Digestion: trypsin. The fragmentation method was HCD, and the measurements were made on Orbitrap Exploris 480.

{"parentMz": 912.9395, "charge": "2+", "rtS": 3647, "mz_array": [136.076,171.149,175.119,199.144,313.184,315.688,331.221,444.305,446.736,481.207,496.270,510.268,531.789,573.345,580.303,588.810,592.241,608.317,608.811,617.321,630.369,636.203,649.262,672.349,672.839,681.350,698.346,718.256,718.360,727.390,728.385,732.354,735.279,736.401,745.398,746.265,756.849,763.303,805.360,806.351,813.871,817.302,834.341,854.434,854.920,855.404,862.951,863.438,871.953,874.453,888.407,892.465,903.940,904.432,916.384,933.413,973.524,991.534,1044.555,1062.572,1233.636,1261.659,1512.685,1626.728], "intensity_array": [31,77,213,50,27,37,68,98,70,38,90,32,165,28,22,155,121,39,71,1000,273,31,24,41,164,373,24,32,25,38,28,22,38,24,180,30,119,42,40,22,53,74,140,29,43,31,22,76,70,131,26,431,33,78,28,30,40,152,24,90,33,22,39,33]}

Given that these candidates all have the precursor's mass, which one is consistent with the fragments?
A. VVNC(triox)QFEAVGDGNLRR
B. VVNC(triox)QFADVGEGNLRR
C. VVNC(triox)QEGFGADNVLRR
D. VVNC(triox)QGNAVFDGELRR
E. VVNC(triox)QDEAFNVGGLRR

Answer: D
Matches (b and y ions) = 13 for A, 13 for B, 13 for C, 26 for D and 13 for E.

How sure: 90%
Peak identities: y1 = 175.119; y2 = 331.221; y3 = 444.305; y4 = 573.345; y5 = 630.369; y6 = 745.398; y7 = 892.465; y8 = 991.534; y8++ = 496.270; y9 = 1062.572; y9++ = 531.789; y10++ = 588.810; y11 = 1233.636; y11++ = 617.321; y12++ = 681.350; y13 = 1512.685; y13++ = 756.849; y14 = 1626.728; y14++ = 813.871; b2 = 199.144; b3 = 313.184; b5 = 592.241; b6 = 649.262; b7 = 763.303; b8 = 834.341; b9 = 933.413; y6-H2O = 727.390; y7-H2O = 874.453; y8-H2O = 973.524; y9-H2O = 1044.555; y10-NH3++ = 580.303; y11-H2O++ = 608.317; y11-NH3++ = 608.811; y12-H2O++ = 672.349; y12-NH3++ = 672.839; y14-NH3++ = 805.360; b9-NH3 = 916.384; a2 = 171.149; a8 = 806.351; precursor-H2O++ = 903.940; precursor-NH3++ = 904.432